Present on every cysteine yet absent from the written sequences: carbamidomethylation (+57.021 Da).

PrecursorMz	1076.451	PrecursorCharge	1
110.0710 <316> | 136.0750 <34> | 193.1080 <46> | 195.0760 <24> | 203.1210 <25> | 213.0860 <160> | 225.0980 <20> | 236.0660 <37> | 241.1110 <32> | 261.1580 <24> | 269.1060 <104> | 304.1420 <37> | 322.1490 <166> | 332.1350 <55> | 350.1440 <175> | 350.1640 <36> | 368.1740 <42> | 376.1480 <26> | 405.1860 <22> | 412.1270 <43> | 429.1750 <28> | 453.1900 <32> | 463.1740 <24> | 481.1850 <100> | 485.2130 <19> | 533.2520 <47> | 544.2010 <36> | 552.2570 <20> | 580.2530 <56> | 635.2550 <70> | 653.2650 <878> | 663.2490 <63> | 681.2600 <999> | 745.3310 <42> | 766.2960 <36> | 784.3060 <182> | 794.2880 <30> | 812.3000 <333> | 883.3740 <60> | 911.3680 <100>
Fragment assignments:
- 110.0710: imm H
- 136.0750: imm Y
- 213.0860: int PD
- 241.1110: int HM-CO
- 269.1060: int HM
- 350.1440: int PDH
- 368.1740: int HMV
- 376.1480: int YPD
- 429.1750: b4
- 481.1850: int PDHM
- 533.2520: y4
- 544.2010: b5
- 580.2530: int PDHMV
- 653.2650: a6
- 663.2490: b6-H2O
- 681.2600: b6
- 745.3310: y6
- 784.3060: a7
- 794.2880: b7-H2O
- 812.3000: b7
- 883.3740: a8
- 911.3680: b8
Possible peptides:
#1 (pyro)-QGYPDHMVF	0.99
Bond coverage: 6 of 8
Residues whose order the peaks leave open: Q1-Y3

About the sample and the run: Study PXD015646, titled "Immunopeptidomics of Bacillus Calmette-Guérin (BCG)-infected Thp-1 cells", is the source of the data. Sample details: organism: Homo sapiens infected with Mycobacterium bovis BCG; strain: THP-1; material: macrophage-like cells (PMA-differentiated); treatment: infection with BCG-GFP; extract: HLA class I-bound peptides (W6/32 immunoprecipitation); fraction: pooled odd HPLC fractions. A protease was not used on the sample before the peptides were measured. Data were collected on Orbitrap Fusion Lumos.